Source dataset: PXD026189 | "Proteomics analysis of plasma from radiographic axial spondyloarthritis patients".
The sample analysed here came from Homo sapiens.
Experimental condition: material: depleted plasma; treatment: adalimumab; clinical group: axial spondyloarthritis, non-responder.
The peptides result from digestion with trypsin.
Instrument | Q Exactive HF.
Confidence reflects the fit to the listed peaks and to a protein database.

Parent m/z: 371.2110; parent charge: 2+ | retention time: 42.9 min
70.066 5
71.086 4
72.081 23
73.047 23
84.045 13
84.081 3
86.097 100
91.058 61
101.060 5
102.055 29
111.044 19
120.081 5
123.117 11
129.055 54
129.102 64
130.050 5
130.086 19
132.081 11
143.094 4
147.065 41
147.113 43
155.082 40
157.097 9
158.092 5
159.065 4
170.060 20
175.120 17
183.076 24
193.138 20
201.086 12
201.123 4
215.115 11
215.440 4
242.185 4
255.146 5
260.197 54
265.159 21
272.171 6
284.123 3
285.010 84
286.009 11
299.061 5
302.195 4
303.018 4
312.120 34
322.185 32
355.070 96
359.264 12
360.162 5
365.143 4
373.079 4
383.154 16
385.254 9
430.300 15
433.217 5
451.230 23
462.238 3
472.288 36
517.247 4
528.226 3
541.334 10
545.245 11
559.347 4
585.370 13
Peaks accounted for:
- immonium L/I, 86.097
- y1-H2O, 129.102
- y2, 260.197
- y1, 147.113
- a2, 155.082
- b3, 312.120
- immonium E, 102.055
- b2, 183.076
- immonium V, 72.081
- y1-NH3, 130.086
- b4, 383.154
- y4, 430.300
- a1, 84.045
- y3, 359.264
- y5-H2O, 541.334
- b4-H2O, 365.143
- y2-H2O, 242.185
- y5, 559.347
- immonium K-NH3, 84.081
- a3, 284.123
Top hit: (pyro)-QAEAVLK
Posterior probability: 0.99
Could also be: n/a
Modified residues: cyclisation to pyroglutamate on the N-terminus
Calculated mass: 740.4069 Da
Precursor error: +0.8 ppm
Explained intensity: 41%
Residues whose order the peaks leave open: Q1-A2